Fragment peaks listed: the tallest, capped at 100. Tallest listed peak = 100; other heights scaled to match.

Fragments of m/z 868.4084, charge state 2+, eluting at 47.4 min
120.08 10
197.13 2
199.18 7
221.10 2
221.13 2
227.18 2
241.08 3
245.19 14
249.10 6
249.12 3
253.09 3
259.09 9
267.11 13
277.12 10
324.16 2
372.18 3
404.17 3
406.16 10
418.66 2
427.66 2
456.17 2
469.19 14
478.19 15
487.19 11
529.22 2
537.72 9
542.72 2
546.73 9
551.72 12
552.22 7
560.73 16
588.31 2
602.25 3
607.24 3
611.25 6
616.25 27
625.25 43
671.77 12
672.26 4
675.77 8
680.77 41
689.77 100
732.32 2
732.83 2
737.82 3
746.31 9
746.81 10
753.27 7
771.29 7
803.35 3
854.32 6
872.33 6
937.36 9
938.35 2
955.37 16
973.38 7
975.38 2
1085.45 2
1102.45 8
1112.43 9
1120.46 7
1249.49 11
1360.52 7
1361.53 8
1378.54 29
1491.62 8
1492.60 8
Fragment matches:
245.19	y2
267.11	b2
404.17	b3
771.29	b6
872.33	b7
973.38	b8
487.19	b8²⁺
1120.46	b9
560.73	b9²⁺
1249.49	b10
625.25	b10²⁺
1378.54	b11
689.77	b11²⁺
1491.62	b12
746.31	b12²⁺
227.18	y2-H2O
249.10	b2-H2O
753.27	b6-H2O
854.32	b7-H2O
427.66	b7-H2O²⁺
955.37	b8-H2O
478.19	b8-H2O²⁺
1102.45	b9-H2O
551.72	b9-H2O²⁺
616.25	b10-H2O²⁺
1360.52	b11-H2O
680.77	b11-H2O²⁺
221.13	internal-TF-CO
241.08	internal-EE-H2O
249.12	internal-TF
253.09	internal-HD
259.09	internal-EE
277.12	internal-FE
372.18	internal-EEI
406.16	internal-FEE
120.08	immonium F
746.81	b12²⁺ isotope
1361.53	b11-H2O isotope
Sequences that fit:
1) EHHDHDTTFEEIII [0.99]
Modified residues: none
Elemental formula: C76H110N20O27
Observed mass: 1734.802 Da
Stretches of unproven order: E1-H2, D4-D6

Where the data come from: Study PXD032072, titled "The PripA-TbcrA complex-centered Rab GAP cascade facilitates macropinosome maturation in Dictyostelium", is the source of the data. Species: Dictyostelium discoideum. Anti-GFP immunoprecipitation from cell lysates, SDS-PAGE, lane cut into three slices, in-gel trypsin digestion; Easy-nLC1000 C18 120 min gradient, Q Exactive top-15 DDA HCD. The peptides result from digestion with trypsin. The measurements used Q Exactive as the mass spectrometer and HCD for fragmentation.